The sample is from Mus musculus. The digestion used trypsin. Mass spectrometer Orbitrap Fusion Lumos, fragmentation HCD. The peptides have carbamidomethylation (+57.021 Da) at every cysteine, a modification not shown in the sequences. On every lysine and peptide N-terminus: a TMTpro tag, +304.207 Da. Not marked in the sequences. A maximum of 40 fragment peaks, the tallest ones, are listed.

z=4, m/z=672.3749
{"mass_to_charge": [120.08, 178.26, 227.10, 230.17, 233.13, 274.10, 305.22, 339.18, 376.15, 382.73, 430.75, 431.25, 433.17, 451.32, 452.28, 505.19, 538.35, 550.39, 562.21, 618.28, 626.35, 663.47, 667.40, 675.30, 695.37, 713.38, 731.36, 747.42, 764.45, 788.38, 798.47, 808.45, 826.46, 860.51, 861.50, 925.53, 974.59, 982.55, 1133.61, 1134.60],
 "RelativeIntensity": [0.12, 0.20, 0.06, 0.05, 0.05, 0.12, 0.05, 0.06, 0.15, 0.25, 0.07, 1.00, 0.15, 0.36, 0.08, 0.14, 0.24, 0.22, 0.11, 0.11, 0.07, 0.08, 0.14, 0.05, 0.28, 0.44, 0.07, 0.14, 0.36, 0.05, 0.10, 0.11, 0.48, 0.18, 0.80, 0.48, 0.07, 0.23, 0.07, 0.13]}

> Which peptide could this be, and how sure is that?
FSSSIVGPYDEIILPPESK
Certainty: confident

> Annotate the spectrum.
120.08 -> F immonium | 227.10 -> internal-PE | 305.22 -> cleaved tag | 376.15 -> internal-PYD | 382.73 -> y4++ | 431.25 -> y5++ | 433.17 -> internal-GPYD | 451.32 -> y1 | 452.28 -> b1 | 505.19 -> internal-PYDE | 538.35 -> y2 | 618.28 -> internal-PYDEI | 626.35 -> b3 | 667.40 -> y3 | 695.37 -> b4-H2O | 713.38 -> b4 | 731.36 -> internal-PYDEII | 747.42 -> y4-NH3 | 764.45 -> y4 | 798.47 -> a5 | 808.45 -> b5-H2O | 826.46 -> b5 | 861.50 -> y5 | 925.53 -> b6 | 974.59 -> y6 | 982.55 -> b7

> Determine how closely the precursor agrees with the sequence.
The calculated m/z is 672.3763, so the error is -2.1 ppm.

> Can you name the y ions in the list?
y1, y2, y3, y4, y5 and y6.